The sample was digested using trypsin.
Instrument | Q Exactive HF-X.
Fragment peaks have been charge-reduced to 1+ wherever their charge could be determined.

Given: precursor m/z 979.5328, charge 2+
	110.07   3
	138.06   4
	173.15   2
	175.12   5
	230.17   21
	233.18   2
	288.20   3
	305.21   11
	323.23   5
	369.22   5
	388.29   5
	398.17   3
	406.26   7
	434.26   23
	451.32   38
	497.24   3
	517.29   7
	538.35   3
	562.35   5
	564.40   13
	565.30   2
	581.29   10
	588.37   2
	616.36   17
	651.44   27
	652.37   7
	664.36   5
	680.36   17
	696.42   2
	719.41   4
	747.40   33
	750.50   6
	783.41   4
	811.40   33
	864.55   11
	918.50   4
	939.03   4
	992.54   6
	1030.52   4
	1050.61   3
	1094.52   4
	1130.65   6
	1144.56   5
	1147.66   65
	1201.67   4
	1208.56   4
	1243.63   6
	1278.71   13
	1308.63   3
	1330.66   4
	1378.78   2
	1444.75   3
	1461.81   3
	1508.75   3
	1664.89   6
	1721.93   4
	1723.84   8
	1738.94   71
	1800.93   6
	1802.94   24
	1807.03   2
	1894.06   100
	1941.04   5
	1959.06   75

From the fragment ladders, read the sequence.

The neutral mass of the precursor (m/z 979.5328, 2+) is 1957.051 Da.

y series, C-terminal end first, starting from the mass of water plus a proton (19.018):
y1 451.32: +432.30 = K(+304.21)
y2 564.40: +113.08 = L/I
y3 651.44: +87.04 = S
y4 750.50: +99.06 = V
y5 864.55: +114.05 = N
y 1050.61: +186.06 = a gap (could be W, or A + D, or E + G, in either order)
y 1147.66: +97.05 = P
y 1278.71: +131.05 = M
The gap from the last y ion to the whole peptide (MH+) is 679.35, which corresponds to a gap that this step does not resolve

b ladder as read from the N-terminus, with a proton (1.007) as the base:
b1 434.26: +433.25 = E with the terminal +304.21
b2 581.29: +147.03 = M(+15.99)
b3 680.36: +99.07 = V
b4 811.40: +131.04 = M
b 1094.52: +283.12 = a gap (could be P + W, in either order)
b 1208.56: +114.04 = N

From these steps alone: [TMTpro]-EM[Oxidation]VMP{186.06}NVSLK[TMTpro]. L = Leu or Ile.

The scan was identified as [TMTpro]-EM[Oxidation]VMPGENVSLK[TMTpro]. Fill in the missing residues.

186.06 = GE (calculated 186.064)
Total: 1957.051 Da calculated, 1957.051 Da from the precursor.

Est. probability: 99%
Peak identities: 305.21 is intact tag | 398.17 is PGEN internal | 406.26 is a1 | 434.26 is b1 | 451.32 is y1 | 497.24 is PGENV internal | 517.29 is y7-NH3²⁺ | 564.40 is y2 | 581.29 is b2 | 616.36 is b3-CH4SO | 651.44 is y3 | 652.37 is a3 | 680.36 is b3 | 747.40 is b4-CH4SO | 750.50 is y4 | 783.41 is a4 | 811.40 is b4 | 864.55 is y5 | 1030.52 is b7-CH4SO | 1050.61 is y7 | 1094.52 is b7 | 1144.56 is b8-CH4SO | 1147.66 is y8 | 1208.56 is b8 | 1243.63 is b9-CH4SO | 1278.71 is y9 | 1330.66 is b10-CH4SO